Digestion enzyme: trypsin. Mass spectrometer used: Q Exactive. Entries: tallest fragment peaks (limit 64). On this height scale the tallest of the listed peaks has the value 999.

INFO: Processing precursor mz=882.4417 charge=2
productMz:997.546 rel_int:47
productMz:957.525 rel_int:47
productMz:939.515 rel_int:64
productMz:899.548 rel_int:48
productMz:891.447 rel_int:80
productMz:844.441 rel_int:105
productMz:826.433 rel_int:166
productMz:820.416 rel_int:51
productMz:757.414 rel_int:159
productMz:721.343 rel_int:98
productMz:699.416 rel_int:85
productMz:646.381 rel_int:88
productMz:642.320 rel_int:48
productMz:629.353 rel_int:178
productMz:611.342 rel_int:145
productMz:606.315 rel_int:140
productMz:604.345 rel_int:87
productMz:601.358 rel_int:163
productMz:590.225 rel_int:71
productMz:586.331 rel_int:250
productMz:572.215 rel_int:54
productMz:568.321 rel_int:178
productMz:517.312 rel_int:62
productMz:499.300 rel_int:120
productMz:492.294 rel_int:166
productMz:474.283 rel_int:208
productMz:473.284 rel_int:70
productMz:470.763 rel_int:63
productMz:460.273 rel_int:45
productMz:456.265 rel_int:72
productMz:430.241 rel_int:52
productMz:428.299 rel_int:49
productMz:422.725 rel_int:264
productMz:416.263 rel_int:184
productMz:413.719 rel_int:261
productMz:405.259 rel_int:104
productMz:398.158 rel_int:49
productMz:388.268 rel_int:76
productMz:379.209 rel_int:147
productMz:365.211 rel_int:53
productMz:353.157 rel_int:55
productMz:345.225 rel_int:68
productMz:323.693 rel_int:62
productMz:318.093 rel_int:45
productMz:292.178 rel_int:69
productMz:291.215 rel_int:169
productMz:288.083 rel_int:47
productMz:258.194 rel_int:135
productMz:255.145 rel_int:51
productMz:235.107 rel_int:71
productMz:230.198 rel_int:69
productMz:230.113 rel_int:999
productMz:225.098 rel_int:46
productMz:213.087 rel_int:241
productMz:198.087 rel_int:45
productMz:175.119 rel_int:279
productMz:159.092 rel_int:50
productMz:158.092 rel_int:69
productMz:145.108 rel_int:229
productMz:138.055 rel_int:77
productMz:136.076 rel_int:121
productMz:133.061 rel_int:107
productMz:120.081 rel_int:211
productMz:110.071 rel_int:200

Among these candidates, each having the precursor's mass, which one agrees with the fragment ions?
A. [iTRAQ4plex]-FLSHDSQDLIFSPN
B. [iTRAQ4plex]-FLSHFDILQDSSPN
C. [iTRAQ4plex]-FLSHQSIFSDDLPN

C, peptide [iTRAQ4plex]-FLSHQSIFSDDLPN. b and y ions matched in the spectrum: 6 for A, 7 for B and 9 for C.

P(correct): 0.99
Ions assigned: 133.061 = y1, 230.113 = y2, 292.178 = b1, 405.259 = b2, 492.294 = b3, 629.353 = b4, 757.414 = b5, 844.441 = b6, 957.525 = b7, 213.087 = y2-NH3, 474.283 = b3-H2O, 611.342 = b4-H2O, 826.433 = b6-H2O, 939.515 = b7-H2O, 470.763 = b7-NH3 2+, 601.358 = a4, 225.098 = int SH, 235.107 = int FS, 318.093 = int SDD, 353.157 = int SHQ, 110.071 = immonium H, 120.081 = immonium F, 145.108 = whole tag